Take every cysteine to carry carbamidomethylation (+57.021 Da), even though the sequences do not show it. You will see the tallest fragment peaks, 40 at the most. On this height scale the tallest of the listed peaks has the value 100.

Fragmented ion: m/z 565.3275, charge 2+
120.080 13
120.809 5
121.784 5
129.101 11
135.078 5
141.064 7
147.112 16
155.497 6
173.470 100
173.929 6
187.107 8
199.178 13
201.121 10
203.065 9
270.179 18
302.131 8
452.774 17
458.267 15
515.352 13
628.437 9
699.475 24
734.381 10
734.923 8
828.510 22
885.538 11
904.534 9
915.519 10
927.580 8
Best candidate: SDVEALAALLK
Confidence: 0.99
Molecular formula: C50H88N12O17
Theoretical neutral mass: 1128.6390 Da
Matched intensity: 30%
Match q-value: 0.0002
Stretches of unproven order: S1-D2, A7-L10
Ions assigned:
| m/z | ion |
|---|---|
| 699.475 | y7 |
| 828.510 | y8 |
| 147.112 | y1 |
| 515.352 | y5 |
| 129.101 | y1-H2O |
| 628.437 | y6 |
| 203.065 | b2 |
| 302.131 | b3 |
| 927.580 | y9 |

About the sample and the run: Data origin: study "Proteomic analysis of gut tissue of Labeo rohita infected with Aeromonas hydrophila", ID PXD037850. Organism of origin: Labeo rohita. The sample: material: intestine tissue; treatment: vehicle (PBS injection); time: 48 hours post infection. The proteins underwent trypsin digestion. MS/MS on Orbitrap Fusion, fragmentation by HCD.